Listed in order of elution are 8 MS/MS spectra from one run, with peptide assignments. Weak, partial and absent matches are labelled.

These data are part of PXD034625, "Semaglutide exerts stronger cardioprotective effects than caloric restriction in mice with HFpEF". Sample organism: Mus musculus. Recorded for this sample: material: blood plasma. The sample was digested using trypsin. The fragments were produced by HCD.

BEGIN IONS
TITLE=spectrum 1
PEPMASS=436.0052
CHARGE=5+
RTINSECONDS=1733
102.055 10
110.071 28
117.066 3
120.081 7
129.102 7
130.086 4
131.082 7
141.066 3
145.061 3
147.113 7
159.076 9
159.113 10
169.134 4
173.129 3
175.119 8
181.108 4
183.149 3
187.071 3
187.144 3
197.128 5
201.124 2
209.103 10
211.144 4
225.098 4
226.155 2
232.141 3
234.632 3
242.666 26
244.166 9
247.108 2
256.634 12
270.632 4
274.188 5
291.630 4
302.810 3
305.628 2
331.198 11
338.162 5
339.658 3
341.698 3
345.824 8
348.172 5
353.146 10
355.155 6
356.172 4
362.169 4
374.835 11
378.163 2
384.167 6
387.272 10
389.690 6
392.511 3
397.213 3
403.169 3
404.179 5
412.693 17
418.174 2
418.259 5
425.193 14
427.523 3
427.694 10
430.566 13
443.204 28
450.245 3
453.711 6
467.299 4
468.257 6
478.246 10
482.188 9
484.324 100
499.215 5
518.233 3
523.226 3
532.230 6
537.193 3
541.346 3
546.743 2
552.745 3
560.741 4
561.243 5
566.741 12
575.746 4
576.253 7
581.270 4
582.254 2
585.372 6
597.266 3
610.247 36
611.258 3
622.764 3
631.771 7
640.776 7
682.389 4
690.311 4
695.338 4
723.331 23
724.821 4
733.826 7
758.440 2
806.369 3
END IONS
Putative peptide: HAFSPVASVESASGETLHSPK + a calcium ion in place of two protons (+37.947 Da) (site open) 0.90
Interpreted peaks: 147.11 y1 | 244.17 y2 | 331.20 y3 | 468.26 y4 | 234.63 y4^2 | 682.39 y6 | 341.70 y6^2 | 478.25 y9^2 | 640.78 y12^2 | 427.52 y12^3 | 690.31 y13^2 | 733.83 y14^2 | 209.10 b2 | 356.17 b3 | 443.20 b4 | 270.63 b5^2 | 532.23 b10^2 | 575.75 b11^2 | 129.10 y1-18 | 130.09 y1-17 | 226.16 y2-18 | 450.25 y4-18 | 397.21 y7-18^2 | 631.77 y12-18^2 | 724.82 y14-18^2 | 338.16 b3-18 | 425.19 b4-18 | 523.23 b10-18^2 | 566.74 b11-18^2 | 181.11 a2 | 102.06 Imm-E | 110.07 Imm-H | 120.08 Imm-F

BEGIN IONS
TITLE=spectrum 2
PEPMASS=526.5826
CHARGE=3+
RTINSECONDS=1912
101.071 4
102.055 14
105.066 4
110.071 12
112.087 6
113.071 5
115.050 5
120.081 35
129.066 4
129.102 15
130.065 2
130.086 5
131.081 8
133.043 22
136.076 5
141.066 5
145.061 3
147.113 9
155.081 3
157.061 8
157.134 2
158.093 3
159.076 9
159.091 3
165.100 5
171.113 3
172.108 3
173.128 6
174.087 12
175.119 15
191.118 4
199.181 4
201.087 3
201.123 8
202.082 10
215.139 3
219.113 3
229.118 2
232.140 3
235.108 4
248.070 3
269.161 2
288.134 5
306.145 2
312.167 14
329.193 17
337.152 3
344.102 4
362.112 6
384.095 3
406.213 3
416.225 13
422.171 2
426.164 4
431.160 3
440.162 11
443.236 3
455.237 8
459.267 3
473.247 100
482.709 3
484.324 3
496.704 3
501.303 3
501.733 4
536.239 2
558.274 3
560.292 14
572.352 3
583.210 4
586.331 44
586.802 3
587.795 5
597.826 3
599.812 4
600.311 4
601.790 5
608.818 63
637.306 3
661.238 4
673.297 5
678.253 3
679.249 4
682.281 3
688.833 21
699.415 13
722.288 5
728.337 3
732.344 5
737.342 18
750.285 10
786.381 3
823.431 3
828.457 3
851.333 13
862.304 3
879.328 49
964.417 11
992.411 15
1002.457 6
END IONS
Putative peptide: unassigned

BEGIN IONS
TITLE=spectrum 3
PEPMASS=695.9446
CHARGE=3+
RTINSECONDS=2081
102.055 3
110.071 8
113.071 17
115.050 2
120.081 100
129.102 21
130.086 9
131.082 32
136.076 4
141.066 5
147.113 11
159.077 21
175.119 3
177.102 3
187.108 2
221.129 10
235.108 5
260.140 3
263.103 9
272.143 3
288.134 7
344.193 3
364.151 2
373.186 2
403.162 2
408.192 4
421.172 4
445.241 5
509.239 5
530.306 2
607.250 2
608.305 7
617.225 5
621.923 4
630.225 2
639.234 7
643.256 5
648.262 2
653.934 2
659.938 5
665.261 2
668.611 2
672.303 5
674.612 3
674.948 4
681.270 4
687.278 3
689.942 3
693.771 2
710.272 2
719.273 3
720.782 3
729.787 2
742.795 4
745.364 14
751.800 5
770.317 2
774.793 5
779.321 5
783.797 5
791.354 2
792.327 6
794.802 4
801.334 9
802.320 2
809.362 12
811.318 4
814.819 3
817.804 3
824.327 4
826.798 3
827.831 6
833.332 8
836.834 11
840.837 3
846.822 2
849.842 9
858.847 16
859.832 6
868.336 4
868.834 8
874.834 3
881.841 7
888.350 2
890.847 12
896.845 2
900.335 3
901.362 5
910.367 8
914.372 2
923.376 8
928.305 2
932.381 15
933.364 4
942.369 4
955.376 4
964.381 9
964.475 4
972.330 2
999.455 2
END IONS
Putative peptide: GTFDVEC[+57.0215]LTTDHYTGGM[+15.9949]K plus a calcium ion in place of two protons (+37.947 Da), site not determined 0.90
Interpreted peaks: 147.11 y1 | 408.19 y4 | 509.24 y5 | 672.30 y6 | 809.36 y7 | 719.27 y12^2 | 783.80 y13^2 | 833.33 y14^2 | 890.85 y15^2 | 964.38 y16^2 | 643.26 y16^3 | 159.08 b2 | 421.17 b4 | 868.34 b15^2 | 896.85 b16^2 | 129.10 y1-18 | 130.09 y1-17 | 344.19 y4-64 | 445.24 y5-64 | 608.31 y6-64 | 745.36 y7-64 | 791.35 y7-18 | 687.28 y12-64^2 | 710.27 y12-18^2 | 751.80 y13-64^2 | 774.79 y13-18^2 | 801.33 y14-64^2 | 824.33 y14-18^2 | 858.85 y15-64^2 | 881.84 y15-18^2 | 932.38 y16-64^2 | 955.38 y16-18^2 | 141.07 b2-18 | 288.13 b3-18 | 403.16 b4-18 | 131.08 a2 | 674.61 parent-64^3 | 689.94 parent-18^3 | 115.05 internal GG | 235.11 internal FD-28 | 263.10 internal FD | 364.15 internal TFD | 102.06 Imm-E | 110.07 Imm-H | 120.08 Imm-F | 136.08 Imm-Y | 674.95 parent-64^3 M+1 | 868.83 b15^2 M+1

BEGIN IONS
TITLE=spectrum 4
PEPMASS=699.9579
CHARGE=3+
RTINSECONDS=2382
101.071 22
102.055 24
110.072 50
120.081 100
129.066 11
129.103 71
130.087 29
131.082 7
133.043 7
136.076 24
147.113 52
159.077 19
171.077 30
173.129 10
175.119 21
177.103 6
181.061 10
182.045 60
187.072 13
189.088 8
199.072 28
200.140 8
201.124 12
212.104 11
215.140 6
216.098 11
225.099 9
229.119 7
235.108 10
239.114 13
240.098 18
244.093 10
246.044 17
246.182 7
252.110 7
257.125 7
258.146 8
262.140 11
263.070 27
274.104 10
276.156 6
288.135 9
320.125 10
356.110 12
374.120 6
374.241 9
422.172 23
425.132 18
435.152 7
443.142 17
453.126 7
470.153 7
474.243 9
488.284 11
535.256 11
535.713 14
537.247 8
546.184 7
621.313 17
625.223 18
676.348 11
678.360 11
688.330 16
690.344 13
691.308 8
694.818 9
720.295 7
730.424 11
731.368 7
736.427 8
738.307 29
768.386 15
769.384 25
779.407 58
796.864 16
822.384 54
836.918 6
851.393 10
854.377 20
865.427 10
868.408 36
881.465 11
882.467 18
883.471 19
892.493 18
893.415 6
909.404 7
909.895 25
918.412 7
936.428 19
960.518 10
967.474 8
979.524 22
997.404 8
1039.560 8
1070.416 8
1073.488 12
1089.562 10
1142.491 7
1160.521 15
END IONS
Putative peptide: DM[+15.9949]QDGFDISHNPW[+3.9949]IC[+57.0215]DK 0.90
Interpreted peaks: 147.11 y1 | 262.14 y2 | 422.17 y3 | 535.26 y4 | 822.38 y6 | 936.43 y7 | 1073.49 y8 | 537.25 y8^2 | 1160.52 y9 | 694.82 y11^2 | 796.86 y13^2 | 854.38 y14^2 | 918.41 y15^2 | 263.07 b2 | 129.10 y1-18 | 130.09 y1-17 | 909.40 y15-18^2 | 909.90 y15-17^2 | 199.07 b2-64 | 320.13 internal DGF | 435.15 internal DGFD | 101.07 Imm-Q | 110.07 Imm-H | 120.08 Imm-F | 133.04 Imm-C(cam)

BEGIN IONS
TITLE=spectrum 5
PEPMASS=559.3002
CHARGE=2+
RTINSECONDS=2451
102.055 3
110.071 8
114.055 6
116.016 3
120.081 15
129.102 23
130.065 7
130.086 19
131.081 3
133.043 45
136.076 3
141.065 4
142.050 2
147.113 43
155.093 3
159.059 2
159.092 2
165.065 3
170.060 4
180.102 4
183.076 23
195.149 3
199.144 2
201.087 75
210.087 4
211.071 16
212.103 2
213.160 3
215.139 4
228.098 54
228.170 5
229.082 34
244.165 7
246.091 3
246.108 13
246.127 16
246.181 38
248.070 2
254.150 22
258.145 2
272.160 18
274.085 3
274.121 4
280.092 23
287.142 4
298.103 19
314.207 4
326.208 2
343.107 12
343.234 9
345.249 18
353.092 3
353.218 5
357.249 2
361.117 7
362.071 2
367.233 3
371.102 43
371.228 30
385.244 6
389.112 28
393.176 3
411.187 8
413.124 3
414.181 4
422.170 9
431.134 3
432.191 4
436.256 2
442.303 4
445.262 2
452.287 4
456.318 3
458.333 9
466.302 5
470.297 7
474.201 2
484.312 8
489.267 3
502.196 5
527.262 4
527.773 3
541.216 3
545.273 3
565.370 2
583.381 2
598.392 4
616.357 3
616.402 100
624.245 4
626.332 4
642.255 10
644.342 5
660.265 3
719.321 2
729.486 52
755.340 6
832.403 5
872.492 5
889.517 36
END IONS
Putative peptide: [+26.0157]-DSC[+57.0215]IGTLVVK 0.85
Interpreted peaks: 147.11 y1 | 246.18 y2 | 345.25 y3 | 458.33 y4 | 616.40 y6 | 729.49 y7 | 889.52 y8 | 445.26 y8^2 | 142.05 b1 | 229.08 b2 | 389.11 b3 | 502.20 b4 | 660.27 b6 | 129.10 y1-18 | 130.09 y1-17 | 228.17 y2-18 | 598.39 y6-18 | 872.49 y8-17 | 436.26 y8-18^2 | 211.07 b2-18 | 371.10 b3-18 | 642.26 b6-18 | 755.34 b7-18 | 114.06 a1 | 201.09 a2 | 361.12 a3 | 474.20 a4 | 199.14 internal VV | 213.16 internal LV | 215.14 internal TL | 246.13 internal C[+57.0215]I-28 | 248.07 internal SC[+57.0215] | 254.15 internal IGT-18 | 272.16 internal IGT | 274.12 internal C[+57.0215]I | 314.21 internal TLV | 371.23 internal GTLV | 385.24 internal IGTL | 432.19 internal C[+57.0215]IGT | 133.04 Imm-C(cam)

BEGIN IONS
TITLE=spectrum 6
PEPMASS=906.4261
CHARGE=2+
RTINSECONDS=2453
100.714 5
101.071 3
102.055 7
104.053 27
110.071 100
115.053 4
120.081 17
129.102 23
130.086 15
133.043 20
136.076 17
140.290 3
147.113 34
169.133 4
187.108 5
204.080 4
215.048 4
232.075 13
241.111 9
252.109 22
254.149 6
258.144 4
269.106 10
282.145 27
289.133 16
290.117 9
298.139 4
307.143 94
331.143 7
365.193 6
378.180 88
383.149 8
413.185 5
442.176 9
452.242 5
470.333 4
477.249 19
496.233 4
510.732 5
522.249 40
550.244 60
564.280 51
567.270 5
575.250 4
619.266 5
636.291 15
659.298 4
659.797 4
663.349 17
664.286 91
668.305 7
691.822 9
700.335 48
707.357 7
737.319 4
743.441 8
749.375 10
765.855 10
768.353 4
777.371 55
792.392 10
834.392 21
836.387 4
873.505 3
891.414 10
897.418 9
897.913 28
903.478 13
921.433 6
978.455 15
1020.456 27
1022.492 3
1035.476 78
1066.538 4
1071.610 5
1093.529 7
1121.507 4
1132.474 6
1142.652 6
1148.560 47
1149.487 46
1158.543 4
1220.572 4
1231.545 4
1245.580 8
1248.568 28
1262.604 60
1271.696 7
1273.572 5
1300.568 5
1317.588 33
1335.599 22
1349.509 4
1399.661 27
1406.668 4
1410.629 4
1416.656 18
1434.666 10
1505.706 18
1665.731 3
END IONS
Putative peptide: AN[-17.0265]LMHNLGGEEVSVAC[+57.0215]K 0.70
Interpreted peaks: 147.11 y1 | 307.14 y2 | 378.18 y3 | 477.25 y4 | 564.28 y5 | 663.35 y6 | 792.39 y7 | 921.43 y8 | 978.46 y9 | 1035.48 y10 | 1148.56 y11 | 1262.60 y12 | 1399.66 y13 | 700.34 y13^2 | 765.86 y14^2 | 282.15 b3 | 413.19 b4 | 550.24 b5 | 664.29 b6 | 777.37 b7 | 834.39 b8 | 891.41 b9 | 1020.46 b10 | 510.73 b10^2 | 575.25 b11^2 | 1248.57 b12 | 1335.60 b13 | 668.31 b13^2 | 1434.67 b14 | 1505.71 b15 | 1665.73 b16 | 129.10 y1-18 | 130.09 y1-17 | 289.13 y2-18 | 290.12 y2-17 | 1245.58 y12-17 | 691.82 y13-17^2 | 1132.47 b11-17 | 1231.55 b12-17 | 1317.59 b13-18 | 659.30 b13-18^2 | 1416.66 b14-18 | 254.15 a3 | 522.25 a5 | 636.29 a6 | 749.38 a7 | 1220.57 a12 | 1406.67 a14 | 897.42 parent-18^2 | 897.91 parent-17^2 | 187.11 internal VS | 204.08 internal AC[+57.0215]-28 | 232.08 internal AC[+57.0215] | 241.11 internal MH-28 | 252.11 internal HN | 258.14 internal SVA | 269.11 internal MH | 331.14 internal VAC[+57.0215] | 365.19 internal HNL | 383.15 internal MHN | 496.23 internal LMHN | 102.06 Imm-E | 104.05 Imm-M | 110.07 Imm-H | 133.04 Imm-C(cam) | 659.80 b13-18^2 M+1

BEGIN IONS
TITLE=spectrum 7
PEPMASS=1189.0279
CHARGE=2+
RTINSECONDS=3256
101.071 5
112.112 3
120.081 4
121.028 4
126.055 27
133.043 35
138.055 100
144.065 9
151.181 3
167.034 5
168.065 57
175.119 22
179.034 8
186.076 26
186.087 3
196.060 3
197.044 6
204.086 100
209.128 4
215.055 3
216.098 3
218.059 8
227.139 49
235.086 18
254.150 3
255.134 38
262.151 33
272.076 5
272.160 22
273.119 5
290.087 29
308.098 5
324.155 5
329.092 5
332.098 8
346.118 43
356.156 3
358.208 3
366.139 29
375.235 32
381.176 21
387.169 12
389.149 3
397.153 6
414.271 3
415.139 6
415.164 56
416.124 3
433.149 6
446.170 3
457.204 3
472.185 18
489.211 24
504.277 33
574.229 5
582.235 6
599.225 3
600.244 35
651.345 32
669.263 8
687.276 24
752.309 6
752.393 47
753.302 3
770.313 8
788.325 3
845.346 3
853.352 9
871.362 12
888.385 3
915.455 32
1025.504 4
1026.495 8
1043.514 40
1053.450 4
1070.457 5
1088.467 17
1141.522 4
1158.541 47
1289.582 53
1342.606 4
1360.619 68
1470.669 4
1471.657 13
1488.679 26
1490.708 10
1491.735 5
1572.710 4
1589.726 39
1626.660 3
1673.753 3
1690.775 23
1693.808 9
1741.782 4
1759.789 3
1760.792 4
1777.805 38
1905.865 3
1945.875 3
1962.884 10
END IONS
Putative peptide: [+26.0157]-DLC[+57.0215]GQSTTQAMDQYTFELSR 0.85
Interpreted peaks: 175.12 y1 | 262.15 y2 | 375.24 y3 | 504.28 y4 | 651.35 y5 | 752.39 y6 | 915.46 y7 | 1043.51 y8 | 1158.54 y9 | 1289.58 y10 | 1360.62 y11 | 1488.68 y12 | 1589.73 y13 | 1690.78 y14 | 1777.81 y15 | 1905.87 y16 | 1962.88 y17 | 255.13 b2 | 415.16 b3 | 472.19 b4 | 600.24 b5 | 687.28 b6 | 788.33 b7 | 1088.47 b10 | 358.21 y3-17 | 1025.50 y8-18 | 1026.50 y8-17 | 1141.52 y9-17 | 1342.61 y11-18 | 1470.67 y12-18 | 1471.66 y12-17 | 1572.71 y13-17 | 1673.75 y14-17 | 1759.79 y15-18 | 1760.79 y15-17 | 1053.45 y18-17^2 | 397.15 b3-18 | 582.24 b5-18 | 669.26 b6-18 | 770.31 b7-18 | 871.36 b8-18 | 1070.46 b10-18 | 227.14 a2 | 387.17 a3 | 186.09 internal GQ | 216.10 internal QS | 218.06 internal C[+57.0215]G | 273.12 internal GQS | 346.12 internal C[+57.0215]GQ | 433.15 internal C[+57.0215]GQS | 446.17 internal QAMD | 101.07 Imm-Q | 120.08 Imm-F | 133.04 Imm-C(cam)

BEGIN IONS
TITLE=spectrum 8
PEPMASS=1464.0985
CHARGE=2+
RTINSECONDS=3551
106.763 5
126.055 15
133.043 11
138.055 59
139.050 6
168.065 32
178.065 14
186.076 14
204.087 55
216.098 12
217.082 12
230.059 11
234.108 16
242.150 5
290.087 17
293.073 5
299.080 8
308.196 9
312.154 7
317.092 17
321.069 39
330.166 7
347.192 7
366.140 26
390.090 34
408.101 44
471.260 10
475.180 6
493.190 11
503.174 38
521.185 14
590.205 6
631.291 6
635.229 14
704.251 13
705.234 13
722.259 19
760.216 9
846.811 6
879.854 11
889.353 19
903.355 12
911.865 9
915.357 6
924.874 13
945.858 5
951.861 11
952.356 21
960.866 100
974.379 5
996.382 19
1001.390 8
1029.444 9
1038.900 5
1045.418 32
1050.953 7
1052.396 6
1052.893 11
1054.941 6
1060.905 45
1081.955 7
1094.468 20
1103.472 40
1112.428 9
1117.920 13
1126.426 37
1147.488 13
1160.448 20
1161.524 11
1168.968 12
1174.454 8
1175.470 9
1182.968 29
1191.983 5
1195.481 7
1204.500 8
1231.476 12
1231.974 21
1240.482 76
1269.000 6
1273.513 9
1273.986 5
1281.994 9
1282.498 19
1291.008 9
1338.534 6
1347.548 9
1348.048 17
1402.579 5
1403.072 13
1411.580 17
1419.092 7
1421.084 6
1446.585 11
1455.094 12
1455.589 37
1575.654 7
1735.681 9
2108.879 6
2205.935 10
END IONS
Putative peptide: C[+57.0215]C[+57.0215]SINSPPLYC[+57.0215]SSQIDAEMIDTLQS, carrying a calcium ion in place of two protons (+37.947 Da) at an undetermined site 0.90
Interpreted peaks: 234.11 y2 | 347.19 y3 | 974.38 y8 | 1045.42 y9 | 1160.45 y10 | 1575.65 y14 | 1735.68 y15 | 2108.88 y18 | 2205.94 y19 | 321.07 b2 | 408.10 b3 | 521.19 b4 | 635.23 b5 | 722.26 b6 | 1029.44 b9 | 216.10 y2-18 | 217.08 y2-17 | 330.17 y3-17 | 390.09 b3-18 | 503.17 b4-18 | 704.25 b6-18 | 705.23 b6-17 | 133.04 a1 | 293.07 a2 | 493.19 a4 | 1455.09 parent-18^2 | 1455.59 parent-17^2 | 308.20 internal PPL | 471.26 internal PPLY | 631.29 internal PPLYC[+57.0215]